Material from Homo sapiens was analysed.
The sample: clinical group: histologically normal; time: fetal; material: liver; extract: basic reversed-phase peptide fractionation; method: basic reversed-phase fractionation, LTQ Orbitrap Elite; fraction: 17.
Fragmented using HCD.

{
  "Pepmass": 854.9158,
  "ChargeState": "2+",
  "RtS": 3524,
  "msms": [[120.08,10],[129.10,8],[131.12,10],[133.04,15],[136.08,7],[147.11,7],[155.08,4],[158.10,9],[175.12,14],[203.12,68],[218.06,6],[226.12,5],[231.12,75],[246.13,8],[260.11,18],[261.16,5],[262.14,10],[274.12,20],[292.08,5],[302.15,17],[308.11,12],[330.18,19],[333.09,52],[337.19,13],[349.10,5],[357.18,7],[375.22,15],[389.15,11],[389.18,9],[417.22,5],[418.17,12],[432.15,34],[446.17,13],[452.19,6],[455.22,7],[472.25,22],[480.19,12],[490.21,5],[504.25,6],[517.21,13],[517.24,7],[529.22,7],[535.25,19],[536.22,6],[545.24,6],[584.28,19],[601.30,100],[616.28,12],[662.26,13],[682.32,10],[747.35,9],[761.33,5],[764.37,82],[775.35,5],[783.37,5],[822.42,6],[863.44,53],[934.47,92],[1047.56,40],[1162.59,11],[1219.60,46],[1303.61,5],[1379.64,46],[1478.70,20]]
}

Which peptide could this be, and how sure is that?
MVVC[Carbamidomethyl]GDIAVYPSGNAR
How sure: 0.99
Close rivals: n/a

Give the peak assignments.
133.04 [immonium C(cam)] | 136.08 [immonium Y] | 175.12 [y1] | 203.12 [a2] | 218.06 [int. C[Carbamidomethyl]G] | 231.12 [b2] | 260.11 [int. VC[Carbamidomethyl]] | 330.18 [b3] | 333.09 [int. C[Carbamidomethyl]GD] | 357.18 [int. GDIA] | 417.22 [y4] | 432.15 [int. VC[Carbamidomethyl]GD] | 446.17 [int. C[Carbamidomethyl]GDI] | 490.21 [b4] | 504.25 [y5] | 529.22 [b5-H2O] | 584.28 [y6-NH3] | 601.30 [y6] | 662.26 [b6] | 747.35 [y7-NH3] | 764.37 [y7] | 775.35 [b7] | 863.44 [y8] | 934.47 [y9] | 1047.56 [y10] | 1162.59 [y11] | 1219.60 [y12] | 1379.64 [y13] | 1478.70 [y14]